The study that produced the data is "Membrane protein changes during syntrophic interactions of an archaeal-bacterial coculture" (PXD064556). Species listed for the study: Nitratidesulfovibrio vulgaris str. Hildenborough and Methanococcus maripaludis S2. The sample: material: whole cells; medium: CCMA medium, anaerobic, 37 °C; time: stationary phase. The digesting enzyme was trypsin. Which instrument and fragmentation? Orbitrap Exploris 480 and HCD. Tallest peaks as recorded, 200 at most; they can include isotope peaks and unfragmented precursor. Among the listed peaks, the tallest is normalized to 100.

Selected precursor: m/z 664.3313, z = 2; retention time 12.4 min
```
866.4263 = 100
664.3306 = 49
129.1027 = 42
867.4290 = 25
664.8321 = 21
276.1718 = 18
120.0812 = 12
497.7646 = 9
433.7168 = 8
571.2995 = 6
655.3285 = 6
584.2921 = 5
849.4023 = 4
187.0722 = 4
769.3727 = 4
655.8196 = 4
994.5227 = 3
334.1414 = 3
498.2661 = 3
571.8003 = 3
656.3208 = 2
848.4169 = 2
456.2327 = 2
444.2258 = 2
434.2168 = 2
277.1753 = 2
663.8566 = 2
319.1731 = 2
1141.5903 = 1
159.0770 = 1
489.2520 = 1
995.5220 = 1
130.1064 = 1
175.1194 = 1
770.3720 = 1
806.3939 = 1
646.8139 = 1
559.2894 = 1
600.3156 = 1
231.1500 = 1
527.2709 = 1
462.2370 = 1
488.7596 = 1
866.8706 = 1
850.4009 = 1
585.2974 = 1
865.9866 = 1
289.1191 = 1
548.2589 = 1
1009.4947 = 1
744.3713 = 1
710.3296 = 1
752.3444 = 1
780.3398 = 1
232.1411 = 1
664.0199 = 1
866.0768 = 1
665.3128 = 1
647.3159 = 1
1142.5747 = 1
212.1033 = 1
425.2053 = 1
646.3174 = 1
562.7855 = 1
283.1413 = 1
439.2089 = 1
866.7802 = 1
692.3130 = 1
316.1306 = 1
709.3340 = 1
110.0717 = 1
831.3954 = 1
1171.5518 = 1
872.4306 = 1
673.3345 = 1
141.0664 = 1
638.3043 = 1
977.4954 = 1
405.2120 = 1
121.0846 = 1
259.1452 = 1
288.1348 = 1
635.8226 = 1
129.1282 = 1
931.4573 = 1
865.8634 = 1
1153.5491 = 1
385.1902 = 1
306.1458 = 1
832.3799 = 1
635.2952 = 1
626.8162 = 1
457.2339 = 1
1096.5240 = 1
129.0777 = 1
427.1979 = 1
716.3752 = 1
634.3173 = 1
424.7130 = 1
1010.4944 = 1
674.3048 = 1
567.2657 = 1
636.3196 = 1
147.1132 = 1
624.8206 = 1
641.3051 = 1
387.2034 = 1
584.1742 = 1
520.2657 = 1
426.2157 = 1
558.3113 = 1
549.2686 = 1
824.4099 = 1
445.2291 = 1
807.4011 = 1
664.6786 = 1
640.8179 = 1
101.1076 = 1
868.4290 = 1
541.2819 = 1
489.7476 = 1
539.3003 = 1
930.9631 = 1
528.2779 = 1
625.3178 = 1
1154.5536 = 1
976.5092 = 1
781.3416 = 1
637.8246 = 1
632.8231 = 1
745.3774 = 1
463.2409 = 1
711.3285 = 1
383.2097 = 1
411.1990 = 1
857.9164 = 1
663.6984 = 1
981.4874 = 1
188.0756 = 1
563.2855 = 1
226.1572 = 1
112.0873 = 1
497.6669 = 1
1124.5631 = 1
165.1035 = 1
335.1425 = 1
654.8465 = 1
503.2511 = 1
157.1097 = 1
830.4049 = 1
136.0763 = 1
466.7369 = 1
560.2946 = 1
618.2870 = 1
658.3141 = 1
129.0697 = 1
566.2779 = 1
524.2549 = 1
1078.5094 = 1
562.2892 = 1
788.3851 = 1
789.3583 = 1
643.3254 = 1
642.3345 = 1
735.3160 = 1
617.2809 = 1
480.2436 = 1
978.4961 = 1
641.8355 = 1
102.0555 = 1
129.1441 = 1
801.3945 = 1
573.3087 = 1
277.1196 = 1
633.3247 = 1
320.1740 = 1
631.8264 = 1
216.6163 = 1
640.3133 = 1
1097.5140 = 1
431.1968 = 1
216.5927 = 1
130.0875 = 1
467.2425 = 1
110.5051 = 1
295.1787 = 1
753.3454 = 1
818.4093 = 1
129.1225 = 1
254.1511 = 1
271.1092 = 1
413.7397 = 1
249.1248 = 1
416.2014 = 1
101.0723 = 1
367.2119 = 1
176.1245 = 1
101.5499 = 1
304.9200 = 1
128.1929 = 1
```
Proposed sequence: GEFKPNAGAHSGR, probability 99%
Theoretical neutral mass: 1326.6429 Da
Error: +3.9 ppm
Protein: Sulfite reductase, dissimilatory-type subunit alpha (dsvA, P45574)
Location: 257-269
Precursor neutral mass: 1326.648 Da
Peptide ends: one end was not made by the enzyme
Fragment annotation:
866.4263  y9
664.3306  parent 2+
867.4290  y9 13C
664.8321  parent 2+ 13C
276.1718  int FK
120.0812  Imm-F
497.7646  y10 2+
433.7168  y9 2+
571.2995  y11 2+
655.3285  y7
584.2921  y6
849.4023  y9-NH3
187.0722  b2
769.3727  y8
655.8196  parent-NH3 2+
994.5227  y10
334.1414  b3
498.2661  y10 2+ 13C
571.8003  y11 2+ 13C
656.3208  parent-NH3 2+ 13C
848.4169  y9-H2O
456.2327  y4
444.2258  b4-H2O
434.2168  y9 2+ 13C
277.1753  int FK 13C
319.1731  y3
1141.5903  y11
159.0770  a2
489.2520  y10-NH3 2+
995.5220  y10 13C
175.1194  y1
770.3720  y8 13C
559.2894  b5
527.2709  y5
462.2370  b4
488.7596  y10-H2O 2+
850.4009  y9-NH3 13C
585.2974  y6 13C
548.2589  int PNAGAH
1009.4947  b10
744.3713  b7
752.3444  y8-NH3
232.1411  y2
212.1033  int PN
425.2053  y9-NH3 2+
562.7855  y11-NH3 2+
283.1413  int PNA
439.2089  y4-NH3
316.1306  b3-H2O
110.0717  Imm-H
872.4306  b9
673.3345  b6
638.3043  y7-NH3
977.4954  y10-NH3
405.2120  int EFK
121.0846  Imm-F 13C
635.8226  y12 2+
1153.5491  b12
385.1902  y8 2+
306.1458  a3
626.8162  y12-H2O 2+
457.2339  y4 13C
1096.5240  b11
716.3752  a7
424.7130  y9-H2O 2+
1010.4944  b10 13C
567.2657  y6-NH3
636.3196  y12 2+ 13C
387.2034  int EFK-H2O
445.2291  b4-H2O 13C
101.1076  Imm-K
868.4290  y9 13C2
541.2819  b5-H2O
528.2779  y5 13C
1154.5536  b12 13C
976.5092  y10-H2O
745.3774  b7 13C
463.2409  b4 13C
411.1990  int PNAGA
981.4874  a10
188.0756  b2 13C
563.2855  y11-NH3 2+ 13C
226.1572  int KP
112.0873  Imm-R-NH3
1124.5631  y11-NH3
335.1425  b3 13C
157.1097  y1-H2O
560.2946  b5 13C
566.2779  y6-H2O
1078.5094  b11-H2O
562.2892  y11-H2O 2+
978.4961  y10-NH3 13C
102.0555  Imm-E
801.3945  b8
277.1196  int EF
320.1740  y3 13C
753.3454  y8-NH3 13C
249.1248  int EF-CO
176.1245  y1 13C